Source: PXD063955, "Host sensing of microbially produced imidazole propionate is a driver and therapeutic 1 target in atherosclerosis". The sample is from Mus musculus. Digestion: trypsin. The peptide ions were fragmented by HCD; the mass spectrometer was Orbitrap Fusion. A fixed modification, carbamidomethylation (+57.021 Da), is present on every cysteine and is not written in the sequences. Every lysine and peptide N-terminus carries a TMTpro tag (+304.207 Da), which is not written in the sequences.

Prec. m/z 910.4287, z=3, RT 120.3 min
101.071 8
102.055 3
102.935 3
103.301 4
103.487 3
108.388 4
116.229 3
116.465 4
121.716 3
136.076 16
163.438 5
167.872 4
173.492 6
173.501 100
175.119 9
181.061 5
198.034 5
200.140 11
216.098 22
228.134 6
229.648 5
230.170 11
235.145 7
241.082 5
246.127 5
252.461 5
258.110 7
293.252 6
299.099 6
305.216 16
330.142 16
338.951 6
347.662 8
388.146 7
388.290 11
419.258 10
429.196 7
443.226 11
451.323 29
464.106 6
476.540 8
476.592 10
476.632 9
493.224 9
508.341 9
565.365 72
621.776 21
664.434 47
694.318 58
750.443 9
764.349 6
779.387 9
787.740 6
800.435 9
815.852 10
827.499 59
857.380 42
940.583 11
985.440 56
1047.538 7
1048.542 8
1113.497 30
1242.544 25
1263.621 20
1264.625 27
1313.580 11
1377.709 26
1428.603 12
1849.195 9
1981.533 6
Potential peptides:
* NCDYQQEADNSCIYVNK [99%]
Modifications: only the fixed ones; Molecular formula: C102[13C]14H179N27[15N]4O40S2; Precursor error: -2.8 ppm; Matched intensity: 50%; Backbone bonds with an ion: 13 of 16; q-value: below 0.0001; Protein's organism: Mus musculus; Measured neutral mass: 2728.264 Da; Stretches of unproven order: C2-D3, N10-C12
Marked peaks: [(565.365, "y_2"), (827.499, "y_4"), (694.318, "b_3"), (985.440, "b_5"), (664.434, "y_3"), (857.380, "b_4"), (1113.497, "b_6"), (451.323, "y_1"), (1242.544, "b_7"), (136.076, "immonium Y"), (305.216, "intact tag"), (1428.603, "b_9"), (1313.580, "b_8"), (940.583, "y_5"), (419.258, "b_1"), (101.071, "immonium Q"), (388.146, "internal-ADNS"), (258.110, "internal-QE"), (102.055, "immonium E")]